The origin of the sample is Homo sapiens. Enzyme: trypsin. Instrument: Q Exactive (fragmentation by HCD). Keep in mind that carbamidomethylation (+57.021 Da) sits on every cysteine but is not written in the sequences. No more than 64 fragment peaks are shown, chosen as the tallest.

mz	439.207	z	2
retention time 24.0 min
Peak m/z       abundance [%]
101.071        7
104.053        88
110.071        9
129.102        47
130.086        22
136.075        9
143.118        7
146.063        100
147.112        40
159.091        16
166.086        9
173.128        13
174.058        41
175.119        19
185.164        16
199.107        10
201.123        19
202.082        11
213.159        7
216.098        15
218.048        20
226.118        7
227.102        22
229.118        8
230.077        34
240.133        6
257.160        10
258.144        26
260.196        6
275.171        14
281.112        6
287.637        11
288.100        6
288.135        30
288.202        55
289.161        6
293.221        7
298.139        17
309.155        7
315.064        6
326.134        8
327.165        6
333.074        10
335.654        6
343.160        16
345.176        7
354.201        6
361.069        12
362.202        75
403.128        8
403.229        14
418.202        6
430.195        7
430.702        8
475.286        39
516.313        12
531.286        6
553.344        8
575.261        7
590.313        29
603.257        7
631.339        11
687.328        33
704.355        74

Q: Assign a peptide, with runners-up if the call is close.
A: (ac)-MNDISQK
ID confidence: near certain
Runners-up: none close

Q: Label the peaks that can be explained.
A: 147.112 y1, 275.171 y2, 362.202 y3, 475.286 y4, 590.313 y5, 704.355 y6, 174.058 b1, 288.100 b2, 403.128 b3, 129.102 y1-18, 130.086 y1-17, 257.160 y2-18, 258.144 y2-17, 345.176 y3-17, 687.328 y6-17, 146.063 a1, 173.128 int. IS-28, 201.123 int. IS, 202.082 int. ND-28, 216.098 int. SQ, 229.118 int. DI, 230.077 int. ND, 343.160 int. NDI, 430.195 int. NDIS, 101.071 Imm-Q, 104.053 Imm-M

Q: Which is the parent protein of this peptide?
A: Nexilin (NEXN, Q0ZGT2), residues 1 to 7.